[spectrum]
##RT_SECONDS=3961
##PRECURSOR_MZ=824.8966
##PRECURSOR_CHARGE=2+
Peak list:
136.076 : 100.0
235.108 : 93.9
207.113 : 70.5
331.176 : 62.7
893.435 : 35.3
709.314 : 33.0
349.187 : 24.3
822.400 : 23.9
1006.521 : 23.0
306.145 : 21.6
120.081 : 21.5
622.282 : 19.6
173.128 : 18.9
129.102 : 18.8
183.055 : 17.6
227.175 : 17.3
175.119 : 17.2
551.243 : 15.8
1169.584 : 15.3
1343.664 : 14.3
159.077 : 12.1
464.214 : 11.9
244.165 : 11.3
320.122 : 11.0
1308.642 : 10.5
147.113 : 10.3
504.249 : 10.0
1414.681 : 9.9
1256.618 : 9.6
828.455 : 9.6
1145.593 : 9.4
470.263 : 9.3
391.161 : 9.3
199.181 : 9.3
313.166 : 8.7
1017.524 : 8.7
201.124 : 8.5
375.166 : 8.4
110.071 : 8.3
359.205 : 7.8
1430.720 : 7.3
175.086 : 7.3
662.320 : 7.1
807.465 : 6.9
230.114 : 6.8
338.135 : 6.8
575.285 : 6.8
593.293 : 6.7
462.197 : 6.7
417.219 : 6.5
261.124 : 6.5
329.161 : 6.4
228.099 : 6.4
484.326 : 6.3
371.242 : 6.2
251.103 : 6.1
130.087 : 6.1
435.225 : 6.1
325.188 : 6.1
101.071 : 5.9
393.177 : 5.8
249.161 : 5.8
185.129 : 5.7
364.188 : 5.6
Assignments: 147.11: y1 +K, 349.19: y2 +W[Oxidation], 464.21: y3 +D, 551.24: y4 +S, 622.28: y5 +A, 709.31: y6 +S, 822.40: y7 +L, 893.44: y8 +A, 1006.52: y9 +L, 1169.58: y10 +Y, 1256.62: y11 +S, 1414.68: y13 +AS, 235.11: b2 +YA, 306.15: b3 +A, 393.18: b4 +S, 129.10: y1-H2O, 130.09: y1-NH3, 331.18: y2-H2O, 375.17: b4-H2O, 462.20: b5-H2O, 207.11: a2, 159.08: int AS, 173.13: int LS-CO, 185.13: int LA, 201.12: int LS, 230.11: int AAS, 251.10: int SY, 320.12: int SSY-H2O, 338.14: int SSY, 364.19: int SYL, 435.23: int SYLA, 136.08: immonium Y
Top candidate: YAASSYLALSASDW[Oxidation]K
Confidence in the match: 90%
Runners-up: none in contention
Modifications: oxidation on W14 | Formula: C75H109N17O25 | Monoisotopic mass: 1647.7781 Da | Explained intensity: 71% | Bonds covered: 13 of 14 | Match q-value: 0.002

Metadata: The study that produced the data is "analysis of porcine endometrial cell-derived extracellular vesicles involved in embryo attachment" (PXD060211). organism=Sus scrofa domesticus. Experimental condition: strain: primary endometrial cells; material: extracellular vesicles from cell culture medium; medium: DMEM without fetal bovine serum. The proteins were cleaved with trypsin. What were the spectra measured on? Q Exactive.